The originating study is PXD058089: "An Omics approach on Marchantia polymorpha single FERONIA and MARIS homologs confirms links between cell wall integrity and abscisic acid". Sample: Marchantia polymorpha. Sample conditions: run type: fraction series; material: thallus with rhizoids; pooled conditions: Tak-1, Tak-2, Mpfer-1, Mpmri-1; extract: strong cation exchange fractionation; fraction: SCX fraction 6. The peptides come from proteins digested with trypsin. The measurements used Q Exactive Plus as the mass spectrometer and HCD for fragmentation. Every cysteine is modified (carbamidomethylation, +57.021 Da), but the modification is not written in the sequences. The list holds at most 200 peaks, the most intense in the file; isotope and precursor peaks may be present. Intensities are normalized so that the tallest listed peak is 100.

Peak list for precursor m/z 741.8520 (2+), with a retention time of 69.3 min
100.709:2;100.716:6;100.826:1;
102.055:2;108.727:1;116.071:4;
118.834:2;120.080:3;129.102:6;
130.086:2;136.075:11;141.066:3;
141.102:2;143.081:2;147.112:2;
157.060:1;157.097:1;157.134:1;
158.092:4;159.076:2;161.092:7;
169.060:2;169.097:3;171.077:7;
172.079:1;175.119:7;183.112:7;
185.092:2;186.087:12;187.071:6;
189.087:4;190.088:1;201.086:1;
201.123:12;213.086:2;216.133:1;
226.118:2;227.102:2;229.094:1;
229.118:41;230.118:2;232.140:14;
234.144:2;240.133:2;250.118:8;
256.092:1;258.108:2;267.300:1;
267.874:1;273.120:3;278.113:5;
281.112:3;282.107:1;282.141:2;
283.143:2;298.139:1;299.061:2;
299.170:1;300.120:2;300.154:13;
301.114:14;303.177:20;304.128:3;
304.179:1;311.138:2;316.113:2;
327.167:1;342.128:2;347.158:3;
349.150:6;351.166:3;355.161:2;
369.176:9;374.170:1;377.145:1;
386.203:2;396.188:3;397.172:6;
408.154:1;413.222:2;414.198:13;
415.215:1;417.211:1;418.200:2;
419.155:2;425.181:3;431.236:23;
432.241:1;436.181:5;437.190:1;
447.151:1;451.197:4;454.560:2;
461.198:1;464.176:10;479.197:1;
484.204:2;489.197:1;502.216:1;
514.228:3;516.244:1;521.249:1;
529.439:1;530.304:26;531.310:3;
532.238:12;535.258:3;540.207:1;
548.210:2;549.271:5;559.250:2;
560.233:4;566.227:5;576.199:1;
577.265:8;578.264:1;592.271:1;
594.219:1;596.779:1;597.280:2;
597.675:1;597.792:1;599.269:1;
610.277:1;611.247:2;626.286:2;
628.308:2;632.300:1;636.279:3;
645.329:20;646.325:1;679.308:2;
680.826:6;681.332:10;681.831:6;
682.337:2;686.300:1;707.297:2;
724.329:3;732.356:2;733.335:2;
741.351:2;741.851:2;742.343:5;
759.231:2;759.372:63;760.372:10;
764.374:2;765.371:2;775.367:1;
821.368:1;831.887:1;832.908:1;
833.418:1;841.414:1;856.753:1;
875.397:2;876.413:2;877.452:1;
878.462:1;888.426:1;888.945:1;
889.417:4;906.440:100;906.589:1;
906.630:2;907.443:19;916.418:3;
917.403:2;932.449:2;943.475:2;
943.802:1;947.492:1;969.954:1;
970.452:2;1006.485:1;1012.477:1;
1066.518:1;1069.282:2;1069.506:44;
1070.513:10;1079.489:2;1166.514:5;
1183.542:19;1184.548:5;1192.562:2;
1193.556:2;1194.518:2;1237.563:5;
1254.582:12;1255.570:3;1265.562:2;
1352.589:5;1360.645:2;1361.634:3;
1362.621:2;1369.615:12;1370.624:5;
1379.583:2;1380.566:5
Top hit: IDANYFNDVQAGR
Est. probability: 99%
Mods: none
Error: -0.3 ppm
Intensity explained: 67%
Bond coverage: 12 of 12
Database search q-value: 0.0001
Stretches of unproven order: none
Fragment annotation:
mz,ion
175.119,y1
232.140,y2
303.177,y3
431.236,y4
530.304,y5
645.329,y6
759.372,y7
906.440,y8
1069.506,y9
535.258,y9^2
1183.542,y10
592.271,y10^2
1254.582,y11
1369.615,y12
229.118,b2
300.154,b3
414.198,b4
577.265,b5
724.329,b6
158.092,y1-NH3
413.222,y4-H2O
628.308,y6-NH3
888.426,y8-H2O
889.417,y8-NH3
1166.514,y10-NH3
1237.563,y11-NH3
1352.589,y12-NH3
282.141,b3-H2O
396.188,b4-H2O
397.172,b4-NH3
559.250,b5-H2O
560.233,b5-NH3
707.297,b6-NH3
201.123,a2
386.203,a4
733.335,precursor-NH3^2
741.851,precursor^2
159.076,DA-CO internal
186.087,AN internal
187.071,DA internal
250.118,NY-CO internal
278.113,NY internal
283.143,YF-CO internal
299.170,VQA internal
301.114,DAN internal
311.138,YF internal
349.150,ANY internal
377.145,FND internal
425.181,NYF internal
464.176,DANY internal
540.207,YFND internal
120.080,imm(F)
136.075,imm(Y)
304.179,y3+i
432.241,y4+i
531.310,y5+i
578.264,b5+i
760.372,y7+i
907.443,y8+i
1070.513,y9+i
1184.548,y10+i
1370.624,y12+i